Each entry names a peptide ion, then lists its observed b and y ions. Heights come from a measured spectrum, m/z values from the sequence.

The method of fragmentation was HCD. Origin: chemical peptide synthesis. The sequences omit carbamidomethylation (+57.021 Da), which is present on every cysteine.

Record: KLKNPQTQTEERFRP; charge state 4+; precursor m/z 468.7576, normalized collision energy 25
116.0706 / 3.0 [y1];
242.1863 / 5.3 [b2];
288.1743 / 1.7 [y4++];
291.1921 / 4.4 [b5++];
352.6956 / 33.8 [y5++];
355.2214 / 6.9 [b6++];
370.2813 / 1.8 [b3];
388.5316 / 1.0 [y9+++];
405.7452 / 1.9 [b7++];
417.2169 / 1.0 [y6++];
419.2401 / 3.5 [y3];
463.5688 / 51.6 [y11+++];
467.7407 / 7.6 [y7++];
484.3242 / 3.7 [b4];
501.5831 / 1.6 [y12+++];
520.2984 / 1.0 [b9++];
531.7700 / 15.0 [y8++];
544.2814 / 19.9 [y13+++];
581.9761 / 57.2 [y14+++];
582.2938 / 100.0 [y9++];
584.8196 / 7.2 [b10++];
646.3231 / 5.0 [y10++];
694.8495 / 15.7 [y11++];
751.8710 / 13.8 [y12++]

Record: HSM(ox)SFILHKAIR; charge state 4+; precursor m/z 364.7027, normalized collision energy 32
175.1190 / 55.3 [y1];
186.5704 / 6.2 [b3++];
225.0982 / 48.7 [b2];
244.1712 / 2.6 [y4++];
288.2030 / 12.4 [y2];
312.7007 / 100.0 [y5++];
359.2401 / 50.9 [y3];
369.2427 / 35.8 [y6++];
372.1336 / 11.8 [b3];
411.2375 / 3.8 [y10+++];
425.7847 / 15.1 [y7++];
459.1656 / 27.8 [b4];
487.3351 / 92.2 [y4];
499.3189 / 5.4 [y8++];
606.2341 / 2.3 [b5];
624.3940 / 51.5 [y5];
737.4781 / 17.2 [y6];
850.5621 / 2.5 [y7]

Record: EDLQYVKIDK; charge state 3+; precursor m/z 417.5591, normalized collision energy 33
147.1128 / 100.0 [y1];
262.1397 / 38.7 [y2];
301.6972 / 13.2 [y5++];
375.2238 / 45.0 [y3];
383.2289 / 55.6 [y6++];
447.2582 / 31.7 [y7++];
503.3188 / 58.5 [y4];
503.8002 / 16.2 [y8++];
561.3137 / 20.0 [y9++];
602.3872 / 33.9 [y5];
765.4505 / 41.6 [y6];
893.5091 / 13.4 [y7]

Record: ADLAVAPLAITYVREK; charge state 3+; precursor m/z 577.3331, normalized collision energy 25
147.1128 / 3.2 [y1];
187.0713 / 10.7 [b2];
276.1554 / 0.9 [y2];
300.1554 / 29.2 [b3];
371.1925 / 12.5 [b4];
432.2565 / 1.5 [y3];
454.7636 / 1.1 [y7++];
470.2609 / 5.0 [b5];
531.3250 / 1.5 [y4];
541.2980 / 1.3 [b6];
546.8242 / 0.9 [y9++];
595.3506 / 51.5 [y10++];
630.8691 / 62.8 [y11++];
680.4034 / 100.0 [y12++];
694.3882 / 3.0 [y5];
715.9219 / 77.2 [y13++];
727.9219 / 2.0 [b14++];
772.4639 / 24.2 [y14++];
795.4359 / 8.0 [y6];
829.9774 / 6.2 [y15++];
908.5200 / 5.3 [y7];
979.5571 / 3.5 [y8];
1092.6411 / 1.1 [y9];
1189.6940 / 5.0 [y10];
1260.7311 / 1.0 [y11]

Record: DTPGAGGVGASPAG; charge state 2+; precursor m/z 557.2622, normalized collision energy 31
147.0764 / 3.8 [y2];
217.0819 / 8.6 [b2];
244.1292 / 100.0 [y3];
331.1612 / 20.4 [y4];
371.1561 / 2.4 [b4];
442.1932 / 3.7 [b5];
459.2198 / 3.7 [y6];
499.2147 / 1.2 [b6];
556.2361 / 2.3 [b7];
558.2882 / 1.6 [y7];
615.3097 / 1.2 [y8];
655.3046 / 11.1 [b8];
672.3311 / 2.8 [y9];
712.3260 / 2.0 [b9];
783.3632 / 4.8 [b10];
870.3952 / 7.2 [b11];
897.4424 / 8.0 [y12]

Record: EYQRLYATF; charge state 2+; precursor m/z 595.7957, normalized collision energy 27
166.0863 / 73.7 [y1];
267.1339 / 83.4 [y2];
293.1132 / 4.4 [b2];
338.1711 / 8.2 [y3];
345.6821 / 1.1 [b5++];
427.2138 / 4.7 [b6++];
462.7323 / 8.1 [b7++];
501.2344 / 1.6 [y4];
513.2562 / 6.7 [b8++];
531.2744 / 1.0 [y8++];
577.2729 / 10.1 [b4];
690.3569 / 21.8 [b5];
770.4196 / 10.4 [y6];
853.4203 / 51.9 [b6];
898.4781 / 23.8 [y7];
924.4574 / 100.0 [b7];
1025.5051 / 45.1 [b8]

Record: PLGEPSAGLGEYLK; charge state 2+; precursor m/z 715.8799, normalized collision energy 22
147.1128 / 7.9 [y1];
211.1441 / 33.3 [b2];
260.1969 / 2.0 [y2];
268.1656 / 8.1 [b3];
397.2082 / 100.0 [b4];
423.2602 / 5.2 [y3];
517.7795 / 7.4 [y10++];
581.2930 / 2.8 [b6];
609.3243 / 5.2 [y5];
652.3301 / 6.0 [b7];
667.3535 / 8.0 [y13++];
709.3515 / 8.7 [b8];
779.4298 / 7.4 [y7];
822.4356 / 5.1 [b9];
850.4669 / 2.7 [y8];
937.4989 / 3.3 [y9];
1008.4996 / 3.4 [b11];
1034.5516 / 78.4 [y10];
1163.5942 / 4.0 [y11];
1171.5630 / 3.5 [b12];
1220.6157 / 26.7 [y12];
1284.6471 / 4.4 [b13]

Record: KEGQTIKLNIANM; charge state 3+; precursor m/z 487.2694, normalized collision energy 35
150.0583 / 100.0 [y1];
258.1448 / 6.1 [b2];
264.1013 / 40.4 [y2];
272.6399 / 0.5 [b5++];
315.1663 / 2.4 [b3];
329.1819 / 0.8 [b6++];
335.1384 / 1.7 [y3];
393.2294 / 0.6 [b7++];
443.2249 / 6.9 [b4];
449.7715 / 7.1 [b8++];
506.7929 / 50.9 [b9++];
544.2725 / 9.4 [b5];
563.3350 / 28.8 [b10++];
598.8535 / 10.1 [b11++];
655.8750 / 6.1 [b12++];
657.3566 / 33.4 [b6];
785.4516 / 6.3 [b7];
803.4444 / 0.8 [y7];
898.5356 / 3.9 [b8];
1012.5786 / 2.4 [b9]

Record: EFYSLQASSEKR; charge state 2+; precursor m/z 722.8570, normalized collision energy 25
175.1190 / 16.2 [y1];
277.1183 / 47.0 [b2];
303.2139 / 26.6 [y2];
432.2565 / 4.5 [y3];
440.1816 / 14.5 [b3];
459.7538 / 5.8 [y8++];
503.2698 / 27.2 [y9++];
519.2885 / 15.1 [y4];
527.2136 / 11.9 [b4];
584.8015 / 89.6 [y10++];
606.3206 / 43.9 [y5];
640.2977 / 9.0 [b5];
658.3357 / 23.7 [y11++];
677.3577 / 76.8 [y6];
768.3563 / 7.8 [b6];
805.4163 / 100.0 [y7];
839.3934 / 8.3 [b7];
918.5003 / 33.7 [y8];
1005.5323 / 61.3 [y9];
1142.5000 / 3.2 [b10];
1168.5957 / 32.3 [y10]

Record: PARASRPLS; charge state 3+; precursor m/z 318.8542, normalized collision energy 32
106.0499 / 12.7 [y1];
163.1028 / 1.5 [b3++];
169.0972 / 3.7 [b2];
219.1339 / 1.2 [y2];
242.1373 / 1.4 [b5++];
316.1867 / 5.8 [y3];
320.1879 / 10.6 [b6++];
325.1983 / 1.6 [b3];
368.7143 / 5.0 [b7++];
393.7327 / 5.7 [y7++];
429.2512 / 100.0 [y8++];
472.2878 / 2.7 [y4];
483.2674 / 1.5 [b5];
559.3198 / 7.1 [y5];
630.3569 / 23.0 [y6];
639.3685 / 1.9 [b6];
736.4213 / 2.0 [b7]

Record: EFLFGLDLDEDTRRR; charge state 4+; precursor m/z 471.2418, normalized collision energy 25
175.1190 / 3.1 [y1];
196.7945 / 0.7 [y4+++];
277.1183 / 4.3 [b2];
278.1510 / 0.5 [y6+++];
294.6881 / 6.6 [y4++];
316.4933 / 0.7 [y7+++];
352.2015 / 1.4 [y5++];
354.1880 / 5.4 [y8+++];
390.2024 / 1.8 [b3];
392.5303 / 10.3 [y9+++];
416.7228 / 8.0 [y6++];
430.2250 / 9.2 [y10+++];
449.2321 / 73.5 [y11+++];
474.2363 / 25.5 [y7++];
498.2549 / 100.0 [y12+++];
530.7783 / 25.4 [y8++];
535.9496 / 19.2 [y13+++];
537.2708 / 1.1 [b4];
584.9724 / 0.6 [y14+++];
588.2918 / 65.2 [y9++];
594.2922 / 3.7 [b5];
644.8339 / 11.4 [y10++];
673.3445 / 39.8 [y11++];
746.8788 / 7.1 [y12++];
822.4033 / 1.4 [b7]